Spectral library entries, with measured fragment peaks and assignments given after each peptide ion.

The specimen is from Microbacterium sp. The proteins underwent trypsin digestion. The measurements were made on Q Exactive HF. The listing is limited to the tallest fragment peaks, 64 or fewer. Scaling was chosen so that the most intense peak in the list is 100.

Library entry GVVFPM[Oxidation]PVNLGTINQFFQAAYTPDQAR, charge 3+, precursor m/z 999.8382
mz 211.145 height 20
mz 213.088 height 7 ion internal PD
mz 226.120 height 12
mz 227.177 height 6
mz 243.110 height 28 ion internal NQ
mz 245.096 height 51 ion internal PM[Oxidation]
mz 246.156 height 5 ion y2
mz 256.166 height 98 ion b3
mz 267.151 height 7
mz 271.141 height 6 ion internal QAA
mz 276.135 height 24 ion internal QF
mz 304.163 height 19
mz 311.173 height 7 ion internal PVN
mz 326.171 height 7
mz 341.146 height 6 ion internal PDQ
mz 347.171 height 6 ion internal FQA
mz 374.214 height 48 ion y3
mz 375.238 height 16 ion a4
mz 390.179 height 13 ion internal NQF
mz 403.235 height 14 ion b4
mz 423.202 height 5 ion internal QFF
mz 441.213 height 23
mz 491.235 height 7 ion internal VFPM[Oxidation]
mz 516.313 height 6
mz 586.295 height 100 ion y5
mz 643.318 height 6
mz 647.326 height 23 ion b6
mz 670.327 height 5
mz 687.342 height 76 ion y6
mz 728.394 height 39
mz 808.405 height 7
mz 843.452 height 17 ion b8
mz 844.439 height 6
mz 850.407 height 87 ion y7
mz 852.396 height 5
mz 912.514 height 12
mz 916.489 height 5
mz 921.448 height 91 ion y8
mz 956.477 height 5
mz 966.542 height 12
mz 974.487 height 6
mz 992.483 height 69 ion y9
mz 1039.527 height 6
mz 1040.540 height 6
mz 1070.571 height 6 ion b10
mz 1120.543 height 32 ion y10
mz 1122.526 height 5
mz 1160.610 height 11
mz 1173.671 height 5
mz 1229.654 height 6
mz 1230.642 height 24
mz 1231.643 height 37
mz 1267.609 height 39 ion y11
mz 1288.697 height 12
mz 1328.657 height 5
mz 1342.720 height 6
mz 1343.738 height 7
mz 1344.719 height 7
mz 1414.670 height 7 ion y12
mz 1415.693 height 17
mz 1478.780 height 12
mz 1521.865 height 5
mz 1573.811 height 5
mz 1657.765 height 7
Certainty: secure

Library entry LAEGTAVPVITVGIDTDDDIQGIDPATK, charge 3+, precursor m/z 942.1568
mz 197.129 height 19 ion internal VP
mz 201.123 height 14 ion internal TV
mz 211.145 height 3
mz 212.103 height 4
mz 230.151 height 4 ion y2-H2O
mz 248.160 height 18 ion y2
mz 258.145 height 4 ion internal TVG
mz 270.145 height 4 ion internal PAT
mz 284.124 height 3 ion internal DPA
mz 310.212 height 13 ion internal PVI
mz 314.172 height 3 ion b3
mz 319.196 height 4 ion y3
mz 329.183 height 3 ion internal GTAV
mz 341.146 height 4
mz 393.249 height 14
mz 398.242 height 5 ion y4-H2O
mz 411.260 height 10 ion internal PVIT
mz 416.250 height 100 ion y4
mz 492.319 height 11
mz 525.268 height 6 ion b6-H2O
mz 529.261 height 5
mz 531.279 height 39 ion y5
mz 543.281 height 14 ion b6
mz 571.314 height 3
mz 614.353 height 5 ion a7
mz 624.337 height 18 ion b7-H2O
mz 642.344 height 16 ion b7
mz 701.385 height 24 ion y7
mz 812.419 height 6 ion y8-NH3
mz 829.441 height 12 ion y8
mz 934.466 height 4
mz 1034.577 height 4 ion b11-H2O
mz 1160.563 height 10
mz 1161.546 height 4
mz 1172.564 height 3 ion y11
mz 1287.594 height 5 ion y12
mz 1388.641 height 4 ion y13
mz 1389.648 height 5 ion y13 M+1
mz 1486.667 height 4 ion y14-NH3
mz 1503.687 height 14 ion y14
mz 1673.776 height 5 ion y16
Certainty: secure